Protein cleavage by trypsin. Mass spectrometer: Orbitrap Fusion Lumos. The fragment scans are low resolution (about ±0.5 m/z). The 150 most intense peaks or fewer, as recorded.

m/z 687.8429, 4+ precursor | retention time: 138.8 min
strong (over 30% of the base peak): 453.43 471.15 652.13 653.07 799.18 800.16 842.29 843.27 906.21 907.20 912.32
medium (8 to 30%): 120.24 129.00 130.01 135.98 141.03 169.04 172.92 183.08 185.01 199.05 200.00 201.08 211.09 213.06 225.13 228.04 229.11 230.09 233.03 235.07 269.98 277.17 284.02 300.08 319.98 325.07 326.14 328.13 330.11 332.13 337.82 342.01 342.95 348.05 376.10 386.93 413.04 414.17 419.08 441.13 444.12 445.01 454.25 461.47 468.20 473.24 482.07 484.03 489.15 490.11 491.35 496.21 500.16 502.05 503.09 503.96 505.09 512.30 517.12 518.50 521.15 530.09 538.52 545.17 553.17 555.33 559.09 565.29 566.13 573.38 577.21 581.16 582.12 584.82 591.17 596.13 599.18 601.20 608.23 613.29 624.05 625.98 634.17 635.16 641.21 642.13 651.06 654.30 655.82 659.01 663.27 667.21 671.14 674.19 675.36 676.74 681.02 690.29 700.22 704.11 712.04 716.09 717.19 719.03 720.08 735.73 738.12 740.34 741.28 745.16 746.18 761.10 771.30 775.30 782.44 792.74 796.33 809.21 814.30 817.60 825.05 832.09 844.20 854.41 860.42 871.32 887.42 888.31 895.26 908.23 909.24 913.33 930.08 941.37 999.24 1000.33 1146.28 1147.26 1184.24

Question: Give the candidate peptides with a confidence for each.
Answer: HSQDLAFLSM(ox)LNDIAAVPATAM(ox)PFR
Confidence: confident, 99%

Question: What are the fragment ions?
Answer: 419.08 [y(3)], 453.43 [y(8)^2+], 566.13 [y(4)], 581.16 [b(5)], 634.17 [b(6)-H2O], 635.16 [b(6)-NH3], 652.13 [b(6)], 738.12 [y(6)], 799.18 [b(7)], 800.16 [b(7) isotope], 809.21 [y(7)], 888.31 [y(8)-H2O], 895.26 [b(8)-NH3], 906.21 [y(8)], 907.20 [y(8) isotope], 912.32 [b(8)], 913.33 [b(8) isotope], 999.24 [b(9)], 1146.28 [b(10)], 1147.26 [b(10) isotope]

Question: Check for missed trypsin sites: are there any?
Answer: Zero.